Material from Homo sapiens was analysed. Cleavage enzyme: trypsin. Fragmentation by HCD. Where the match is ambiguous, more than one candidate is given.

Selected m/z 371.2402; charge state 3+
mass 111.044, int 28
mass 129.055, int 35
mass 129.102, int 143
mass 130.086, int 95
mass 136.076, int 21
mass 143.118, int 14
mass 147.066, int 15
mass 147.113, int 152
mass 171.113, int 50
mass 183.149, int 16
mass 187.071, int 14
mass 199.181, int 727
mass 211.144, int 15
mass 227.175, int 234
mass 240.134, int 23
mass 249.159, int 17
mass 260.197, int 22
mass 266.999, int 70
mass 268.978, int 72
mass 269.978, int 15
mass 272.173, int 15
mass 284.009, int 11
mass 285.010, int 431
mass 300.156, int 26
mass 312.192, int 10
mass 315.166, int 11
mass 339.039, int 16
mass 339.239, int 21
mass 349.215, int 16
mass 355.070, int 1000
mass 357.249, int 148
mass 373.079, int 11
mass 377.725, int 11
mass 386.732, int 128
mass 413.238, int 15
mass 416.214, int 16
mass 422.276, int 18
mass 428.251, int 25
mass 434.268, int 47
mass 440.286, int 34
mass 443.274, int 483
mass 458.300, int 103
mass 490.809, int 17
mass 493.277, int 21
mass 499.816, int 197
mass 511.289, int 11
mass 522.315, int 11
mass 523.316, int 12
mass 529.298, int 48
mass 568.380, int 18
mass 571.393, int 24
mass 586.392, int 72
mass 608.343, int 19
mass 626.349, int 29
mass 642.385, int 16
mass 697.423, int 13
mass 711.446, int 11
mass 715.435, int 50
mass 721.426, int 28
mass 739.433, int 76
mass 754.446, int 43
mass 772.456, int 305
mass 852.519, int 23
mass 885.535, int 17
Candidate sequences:
#1 LLLGEKTPLK 0.99
Modified residues: none; Formula: C52H94N12O14; Monoisotopic mass: 1110.7012 Da; Error: -2.2 ppm; Bonds covered: 9 of 9; Protein match: Zinc finger matrin-type protein 4 (ZMAT4, Q9H898); Location: 105-114; Precursor neutral mass: 1110.699 Da; Residues whose order the peaks leave open: none
Marked peaks: 147.113 [y1 +K]; 260.197 [y2 +L]; 357.249 [y3 +P]; 458.300 [y4 +T]; 586.392 [y5 +K]; 715.435 [y6 +E]; 772.456 [y7 +G]; 386.732 [y7^2]; 885.535 [y8 +L]; 443.274 [y8^2]; 499.816 [y9^2 +L]; 227.175 [b2 +LL]; 852.519 [b8]; 129.102 [y1-H2O]; 130.086 [y1-NH3]; 339.239 [y3-H2O]; 440.286 [y4-H2O]; 568.380 [y5-H2O]; 697.423 [y6-H2O]; 349.215 [y6-H2O^2]; 754.446 [y7-H2O]; 377.725 [y7-H2O^2]; 434.268 [y8-H2O^2]; 490.809 [y9-H2O^2]; 199.181 [a2]; 143.118 [internal LG-CO]; 171.113 [internal LG]; 183.149 [internal PL-CO]; 187.071 [internal GE]; 211.144 [internal PL]; 300.156 [internal LGE]; 312.192 [internal TPL]; 315.166 [internal GEK]; 413.238 [internal LLGE]; 416.214 [internal GEKT]; 428.251 [internal LGEK]